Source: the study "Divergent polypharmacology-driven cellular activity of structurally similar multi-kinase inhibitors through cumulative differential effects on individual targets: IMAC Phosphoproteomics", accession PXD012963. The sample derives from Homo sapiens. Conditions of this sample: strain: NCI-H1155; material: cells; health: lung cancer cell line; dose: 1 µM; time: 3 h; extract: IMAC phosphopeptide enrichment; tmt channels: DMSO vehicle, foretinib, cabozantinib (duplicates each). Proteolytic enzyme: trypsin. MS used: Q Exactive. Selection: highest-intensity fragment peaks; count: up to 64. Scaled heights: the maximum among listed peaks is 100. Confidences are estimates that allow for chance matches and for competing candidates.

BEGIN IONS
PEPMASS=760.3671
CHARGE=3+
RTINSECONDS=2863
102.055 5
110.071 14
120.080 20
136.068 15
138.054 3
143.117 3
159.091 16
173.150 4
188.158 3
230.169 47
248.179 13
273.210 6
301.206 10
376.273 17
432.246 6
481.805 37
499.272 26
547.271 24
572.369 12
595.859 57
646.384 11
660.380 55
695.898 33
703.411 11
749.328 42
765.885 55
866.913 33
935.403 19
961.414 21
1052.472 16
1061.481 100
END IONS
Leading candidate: (tmt)-AMDSDWFAENYMGRK(tmt) (confident)
Monoisotopic mass: 2278.0917 Da
Precursor mass error: -5.3 ppm
Organism: Homo sapiens
Assignments: 102.055 (Imm-E), 120.080 (Imm-F), 159.091 (Imm-W), 230.169 (cleaved tag), 273.210 (a1+), 301.206 (b1+), 376.273 (y1+), 432.246 (b2+), 499.272 (y6++), 547.271 (b3+), 572.369 (y3-NH3+), 703.411 (y4-NH3+), 749.328 (b5+), 765.885 (y10++), 866.913 (y12++), 935.403 (b6+)